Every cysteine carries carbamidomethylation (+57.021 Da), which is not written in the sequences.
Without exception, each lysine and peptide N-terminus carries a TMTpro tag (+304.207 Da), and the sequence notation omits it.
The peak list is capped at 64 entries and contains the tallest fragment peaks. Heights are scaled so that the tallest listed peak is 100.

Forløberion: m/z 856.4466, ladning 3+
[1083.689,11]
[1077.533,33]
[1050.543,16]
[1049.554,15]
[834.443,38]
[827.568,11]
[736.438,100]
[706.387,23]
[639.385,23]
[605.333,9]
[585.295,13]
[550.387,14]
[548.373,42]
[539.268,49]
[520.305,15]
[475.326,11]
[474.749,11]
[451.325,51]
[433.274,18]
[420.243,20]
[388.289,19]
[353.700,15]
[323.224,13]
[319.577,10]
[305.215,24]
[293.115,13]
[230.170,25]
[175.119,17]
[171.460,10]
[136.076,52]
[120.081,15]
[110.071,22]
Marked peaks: {"imm. Y": 136.076, "int. EY": 293.115, "cleaved tag": 305.215, "b1": 433.274, "y1": 451.325, "b2": 520.305, "y3": 639.385, "b3": 706.387, "y4": 736.438, "b4": 834.443, "b6": 1077.533}
Leading candidate: QSWQNEYEVYSLPGMK - secure
Modified residues: only the fixed ones
Calculated mass: 2566.3023 Da
Share of listed intensity explained: 51%
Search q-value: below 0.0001
Species: Mus musculus
Precursor neutral mass: 2566.318 Da
Order not fixed by the main ion series: N5-E6, Y7-L12, G14-M15

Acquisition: The sample was sourced from Mus musculus. The digesting enzyme was trypsin. Instrument = Orbitrap Fusion Lumos.